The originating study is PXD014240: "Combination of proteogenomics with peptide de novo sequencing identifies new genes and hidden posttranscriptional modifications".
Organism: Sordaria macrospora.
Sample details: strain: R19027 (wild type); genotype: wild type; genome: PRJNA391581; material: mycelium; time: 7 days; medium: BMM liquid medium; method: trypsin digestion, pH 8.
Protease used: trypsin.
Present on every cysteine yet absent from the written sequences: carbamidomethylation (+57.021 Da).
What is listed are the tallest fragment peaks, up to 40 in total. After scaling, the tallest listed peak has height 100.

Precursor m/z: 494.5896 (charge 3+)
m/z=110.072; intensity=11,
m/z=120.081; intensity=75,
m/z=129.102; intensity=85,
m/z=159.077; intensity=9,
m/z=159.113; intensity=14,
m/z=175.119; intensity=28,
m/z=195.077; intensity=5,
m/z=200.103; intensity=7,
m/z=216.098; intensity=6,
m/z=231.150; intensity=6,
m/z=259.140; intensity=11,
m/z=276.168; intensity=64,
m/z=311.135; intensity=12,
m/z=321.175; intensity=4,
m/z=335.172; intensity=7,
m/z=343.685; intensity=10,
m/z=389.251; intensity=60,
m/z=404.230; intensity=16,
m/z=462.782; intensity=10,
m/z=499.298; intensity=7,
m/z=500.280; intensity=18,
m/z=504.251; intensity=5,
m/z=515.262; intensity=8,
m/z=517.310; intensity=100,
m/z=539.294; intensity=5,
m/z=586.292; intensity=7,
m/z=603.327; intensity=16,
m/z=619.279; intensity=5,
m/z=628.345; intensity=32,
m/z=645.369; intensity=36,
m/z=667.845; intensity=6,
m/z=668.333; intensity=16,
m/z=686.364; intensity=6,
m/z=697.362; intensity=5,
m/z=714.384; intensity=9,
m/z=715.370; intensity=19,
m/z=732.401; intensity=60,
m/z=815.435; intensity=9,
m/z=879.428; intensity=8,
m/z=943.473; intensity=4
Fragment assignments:
mz,ion
175.119,y1
389.251,y3
517.310,y4
645.369,y5
732.401,y6
879.428,y7
504.251,y8++
667.845,y11++
276.168,b2
404.230,b3
603.327,b5
499.298,y4-H2O
500.280,y4-NH3
628.345,y5-NH3
714.384,y6-H2O
715.370,y6-NH3
815.435,y7-CH4SO
686.364,b6-CH4SO
200.103,internal QA
216.098,internal SQ
120.081,F immonium
ID: FKQAQM(+15.99)SQQITR [0.99]
Mods: oxidation on M6
Calculated monoisotopic mass: 1480.7456 Da
Explained intensity: 71%
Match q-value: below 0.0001
Source protein: Vacuolar ATP synthase subunit E (SMACR_05215, A0A8S8ZQT9)
Residues: 65-76
Protein's organism: Sordaria macrospora
Residues the ladder does not order: I10-T11